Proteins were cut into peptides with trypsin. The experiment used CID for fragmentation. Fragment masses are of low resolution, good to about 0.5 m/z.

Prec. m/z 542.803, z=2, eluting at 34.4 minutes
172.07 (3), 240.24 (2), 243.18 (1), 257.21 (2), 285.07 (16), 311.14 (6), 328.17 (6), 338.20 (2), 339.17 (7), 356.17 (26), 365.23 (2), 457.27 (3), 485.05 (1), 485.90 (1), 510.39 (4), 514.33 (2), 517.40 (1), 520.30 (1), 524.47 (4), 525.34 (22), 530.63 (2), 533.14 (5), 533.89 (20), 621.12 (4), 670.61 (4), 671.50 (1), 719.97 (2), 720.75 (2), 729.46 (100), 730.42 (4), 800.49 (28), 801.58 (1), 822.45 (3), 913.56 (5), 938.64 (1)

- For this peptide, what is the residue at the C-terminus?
  Lysine (K).

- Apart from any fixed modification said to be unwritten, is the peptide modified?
  No modifications to list.

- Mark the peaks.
  729.46 is y7 | 800.49 is y8 +A | 913.56 is y9 +L | 457.27 is y9++ | 172.07 is b2 +GN | 285.07 is b3 +L | 356.17 is b4 +A | 338.20 is b4-H2O | 339.17 is b4-NH3 | 822.45 is b9-NH3 | 257.21 is a3 | 328.17 is a4 | 533.89 is parent-H2O++ | 730.42 is y7 isotope | 801.58 is y8 isotope

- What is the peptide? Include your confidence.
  {"GNLAPDTGIVK": "confident, 98%"}

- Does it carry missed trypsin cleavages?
  Missed sites: 0.

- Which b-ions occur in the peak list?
  b2, b3 and b4.

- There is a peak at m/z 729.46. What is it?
  It is y7 at m/z 729.46: the last 7 residues (PDTGIVK), charge 1+.

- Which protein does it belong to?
  Dihydroxy-acid dehydratase (ilvD, A0A1M5PMW5, Butyrivibrio fibrisolvens), residues 378 to 388 (shared; other genes: 1).